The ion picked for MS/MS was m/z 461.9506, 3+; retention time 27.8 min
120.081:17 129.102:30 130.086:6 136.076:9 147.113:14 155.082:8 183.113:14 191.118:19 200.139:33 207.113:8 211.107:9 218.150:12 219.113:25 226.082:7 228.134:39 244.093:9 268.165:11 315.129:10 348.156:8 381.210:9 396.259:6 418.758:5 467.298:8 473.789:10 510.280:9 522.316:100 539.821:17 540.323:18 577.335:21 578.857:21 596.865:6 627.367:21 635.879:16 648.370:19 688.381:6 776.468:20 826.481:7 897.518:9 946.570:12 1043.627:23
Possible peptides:
1) LNLPGIKAPVYAK (prob. 0.99)
Modified residues: none
Monoisotopic mass: 1382.8286 Da
Precursor mass error: +1.0 ppm
Matched intensity: 70%
Bonds covered: 10 of 12
Source protein: threonine ammonia-lyase (Amuc_0585, B2UPE5)
Protein positions: 50-62
Protein's organism: Akkermansia muciniphila
Precursor neutral mass: 1382.830 Da
Order taken from the database: G5-I6, P9-V10
Annotated peaks: y1-H2O 129.102; y1-NH3 130.086; imm(Y) 136.076; y1 147.113; int(PG) 155.082; a2 200.139; b2-NH3 211.107; y2 218.150; b2 228.134; int(LPG) 268.165; y3 381.210; int(PGIK) 396.259; int(PGIKA) 467.298; y9^2 473.789; y10^2 522.316; y5 577.335; y11^2 578.857; y12-NH3^2 627.367; y12^2 635.879; y6 648.370; y7 776.468; y9 946.570; y10 1043.627

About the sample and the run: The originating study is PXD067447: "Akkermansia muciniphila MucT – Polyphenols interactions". The sample was prepared from Akkermansia muciniphila ATCC BAA-835. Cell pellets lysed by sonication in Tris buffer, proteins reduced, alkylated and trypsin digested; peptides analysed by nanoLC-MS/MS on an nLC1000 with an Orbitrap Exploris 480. Recorded for this sample: strain: MucT (ATCC BAA-835); material: cells; medium: basal medium; treatment: vehicle control; time: 21 h. The digesting enzyme was trypsin. These are HCD spectra acquired on Orbitrap Exploris 480.